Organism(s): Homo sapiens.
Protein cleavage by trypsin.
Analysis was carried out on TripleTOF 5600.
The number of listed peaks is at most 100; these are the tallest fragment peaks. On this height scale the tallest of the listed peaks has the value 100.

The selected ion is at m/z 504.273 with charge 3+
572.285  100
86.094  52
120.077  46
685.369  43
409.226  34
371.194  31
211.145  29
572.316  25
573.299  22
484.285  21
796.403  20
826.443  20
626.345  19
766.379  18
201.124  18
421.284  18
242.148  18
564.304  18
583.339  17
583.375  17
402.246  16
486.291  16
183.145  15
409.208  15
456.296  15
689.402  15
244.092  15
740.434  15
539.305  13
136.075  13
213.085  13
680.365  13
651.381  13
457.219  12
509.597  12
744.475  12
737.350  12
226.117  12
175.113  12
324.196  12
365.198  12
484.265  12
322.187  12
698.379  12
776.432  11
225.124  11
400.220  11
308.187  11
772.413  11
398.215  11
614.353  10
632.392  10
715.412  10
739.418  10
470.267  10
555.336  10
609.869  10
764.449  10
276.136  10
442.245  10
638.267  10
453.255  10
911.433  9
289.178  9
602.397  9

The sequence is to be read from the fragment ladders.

Neutral precursor mass: 1509.797 Da, from m/z 504.273 at charge 3+.

y series, read from the C-terminus, starting from water plus a proton (19.018):
y2 322.187: +303.169 = a gap (could be F + R, in either order)
y3 409.226: +87.039 = S
y4 572.285: +163.059 = Y
y5 685.369: +113.084 = L/I
Whole peptide (MH+) minus the last y ion: 825.44 = a stretch that the mass alone does not identify

b series (read from the N-terminus; start 1.007, a proton):
b2 242.148: +241.141 = a gap (could be L/I + Q, in either order)
b3 371.194: +129.046 = E
b4 484.285: +113.091 = L/I
b5 583.339: +99.054 = V
b6 698.379: +115.040 = D
b7 826.443: +128.064 = Q

That gives <241.141>ELVDQLYS<303.169>; these steps do not settle the rest. Mass does not tell L from I, so L stands for either.

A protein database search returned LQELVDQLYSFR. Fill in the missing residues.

LQ weighs 241.143, for the gap of 241.141.
FR weighs 303.170, for the gap of 303.169.
The whole peptide comes to 1509.783 Da, against 1509.797 measured.

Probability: 99%
Identified fragments:
- 572.285: y4
- 86.094: immonium L/I
- 685.369: y5
- 409.226: y3
- 371.194: b3
- 484.285: b4
- 796.403: y6-NH3
- 826.443: b7
- 242.148: b2
- 583.339: b5
- 136.075: immonium Y
- 680.365: b6-H2O
- 322.187: y2
- 698.379: b6
- 225.124: b2-NH3
- 398.215: y6-H2O++
- 470.267: int QELV
- 911.433: y7-NH3